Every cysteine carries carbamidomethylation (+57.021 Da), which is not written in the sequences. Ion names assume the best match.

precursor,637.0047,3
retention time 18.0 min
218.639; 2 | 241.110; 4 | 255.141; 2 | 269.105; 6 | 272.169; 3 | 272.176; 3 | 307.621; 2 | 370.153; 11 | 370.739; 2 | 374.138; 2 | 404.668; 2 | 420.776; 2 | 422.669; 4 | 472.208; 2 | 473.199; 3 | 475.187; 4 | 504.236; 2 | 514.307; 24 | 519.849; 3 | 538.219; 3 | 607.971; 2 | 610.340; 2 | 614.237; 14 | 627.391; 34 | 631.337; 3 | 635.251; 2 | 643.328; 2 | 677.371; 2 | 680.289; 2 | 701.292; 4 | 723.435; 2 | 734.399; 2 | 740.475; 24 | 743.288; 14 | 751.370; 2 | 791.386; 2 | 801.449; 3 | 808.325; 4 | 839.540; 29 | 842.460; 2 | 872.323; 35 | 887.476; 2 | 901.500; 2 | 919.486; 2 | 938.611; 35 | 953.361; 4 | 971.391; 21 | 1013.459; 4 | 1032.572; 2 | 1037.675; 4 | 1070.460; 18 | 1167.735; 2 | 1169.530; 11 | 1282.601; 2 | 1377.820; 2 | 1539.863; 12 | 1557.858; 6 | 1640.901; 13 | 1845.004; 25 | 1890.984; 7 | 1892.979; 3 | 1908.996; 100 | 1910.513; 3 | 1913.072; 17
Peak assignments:
241.11 → a2
255.14 → y2-NH3
269.11 → b2
272.17 → y2
307.62 → b5 2+
370.15 → b3
370.74 → y6 2+
374.14 → internal-PM[Oxidation]E
475.19 → internal-TPM[Oxidation]E
514.31 → y4
614.24 → b5
627.39 → y5
631.34 → p-NH3 3+
740.48 → y6
743.29 → b6
808.33 → b7-CH4SO
839.54 → y7
872.32 → b7
938.61 → y8
971.39 → b8
1037.68 → y9
1070.46 → b9
1169.53 → b10
1282.60 → b11
1539.86 → y13
1640.90 → y14
1909.00 → p
Candidate: HMTPM[Oxidation]EEVVVLLNKPR
Est. probability: 0.99
Alternative assignments: none found
PTMs: oxidation on M5 | Formula: C83H141N23O24S2 | Monoisotopic mass: 1907.9961 Da | Matched intensity: 76% | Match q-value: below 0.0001 | Source protein: Pseudouridine synthase (Amuc_0242, B2UMD6) | Residues: 66-81 | Protein's organism: Akkermansia muciniphila | Precursor neutral mass: 1907.992 Da | Order not fixed by the main ion series: H1-M2, P4-M5, N13-K14, P15-R16

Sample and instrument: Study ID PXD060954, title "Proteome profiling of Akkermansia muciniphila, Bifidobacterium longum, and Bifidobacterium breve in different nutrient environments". The sample originates from Akkermansia muciniphila ATCC BAA-835. Sample conditions: strain: ATCC BAA-835; treatment: monoculture; medium: BHI base medium; material: cell pellet; time: 24 h. Proteins were digested with trypsin. Measured on timsTOF Pro.